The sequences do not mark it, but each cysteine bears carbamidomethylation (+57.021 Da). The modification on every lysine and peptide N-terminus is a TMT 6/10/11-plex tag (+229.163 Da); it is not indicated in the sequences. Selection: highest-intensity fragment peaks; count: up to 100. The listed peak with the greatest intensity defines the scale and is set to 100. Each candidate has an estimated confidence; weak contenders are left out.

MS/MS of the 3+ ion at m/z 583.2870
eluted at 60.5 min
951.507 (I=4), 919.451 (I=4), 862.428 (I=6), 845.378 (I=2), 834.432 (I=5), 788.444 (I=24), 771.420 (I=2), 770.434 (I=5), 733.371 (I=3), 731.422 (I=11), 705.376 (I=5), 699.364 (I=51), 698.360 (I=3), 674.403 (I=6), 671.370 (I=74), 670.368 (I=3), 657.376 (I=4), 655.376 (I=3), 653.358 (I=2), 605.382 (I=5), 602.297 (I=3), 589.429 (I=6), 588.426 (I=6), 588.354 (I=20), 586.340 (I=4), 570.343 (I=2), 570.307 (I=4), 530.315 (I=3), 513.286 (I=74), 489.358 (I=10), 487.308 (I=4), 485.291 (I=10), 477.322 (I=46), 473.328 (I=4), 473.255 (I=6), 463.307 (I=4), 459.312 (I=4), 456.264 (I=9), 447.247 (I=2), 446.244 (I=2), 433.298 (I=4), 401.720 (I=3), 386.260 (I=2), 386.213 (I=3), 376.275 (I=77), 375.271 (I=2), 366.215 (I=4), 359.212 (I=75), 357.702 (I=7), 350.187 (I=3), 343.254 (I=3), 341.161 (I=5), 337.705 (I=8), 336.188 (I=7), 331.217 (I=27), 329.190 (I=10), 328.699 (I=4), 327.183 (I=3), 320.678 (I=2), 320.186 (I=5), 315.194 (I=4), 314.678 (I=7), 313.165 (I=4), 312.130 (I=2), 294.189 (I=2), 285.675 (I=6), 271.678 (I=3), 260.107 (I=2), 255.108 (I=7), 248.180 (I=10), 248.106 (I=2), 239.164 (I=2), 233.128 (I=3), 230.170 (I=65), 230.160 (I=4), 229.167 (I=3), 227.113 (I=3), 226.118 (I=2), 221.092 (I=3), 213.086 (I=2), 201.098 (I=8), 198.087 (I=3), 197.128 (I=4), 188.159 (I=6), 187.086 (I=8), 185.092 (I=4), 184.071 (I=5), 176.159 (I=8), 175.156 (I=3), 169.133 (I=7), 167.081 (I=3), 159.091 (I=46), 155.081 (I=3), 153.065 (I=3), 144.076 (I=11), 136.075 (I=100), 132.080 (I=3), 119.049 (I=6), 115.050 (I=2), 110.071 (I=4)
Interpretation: EPGWYGGS[Phospho]QTK 99%
Chemical formula: C70[13C]8H117N16[15N]2O25P; Monoisotopic mass: 1746.8384 Da; Share of listed intensity explained: 72%; Observed mass: 1746.839 Da
Peak annotations: 376.28 [y1], 477.32 [y2], 239.16 [y2++], 605.38 [y3], 359.21 [b1], 456.26 [b2], 513.29 [b3], 699.36 [b4], 862.43 [b5], 919.45 [b6], 459.31 [y2-H2O], 230.16 [y2-H2O++], 588.35 [y3-NH3], 294.19 [y3-H2O++], 674.40 [y4-H3PO4], 337.71 [y4-H3PO4++], 731.42 [y5-H3PO4], 366.22 [y5-H3PO4++], 788.44 [y6-H3PO4], 951.51 [y7-H3PO4], 331.22 [a1], 485.29 [a3], 671.37 [a4], 834.43 [a5], 115.05 [GG internal], 155.08 [PG internal], 221.09 [YG internal], 341.16 [PGW internal], 136.08 [imm Y], 159.09 [imm W], 230.17 [cleaved tag]

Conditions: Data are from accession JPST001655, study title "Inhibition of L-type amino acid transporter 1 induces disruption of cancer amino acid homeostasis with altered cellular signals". Source organism: Homo sapiens. The sample: material: biliary tract cancer cells; strain: KKU-100; time: 30 min; extract: Fe(III)-IMAC phosphopeptide enrichment. The enzyme used for digestion was trypsin. Measured on Q Exactive.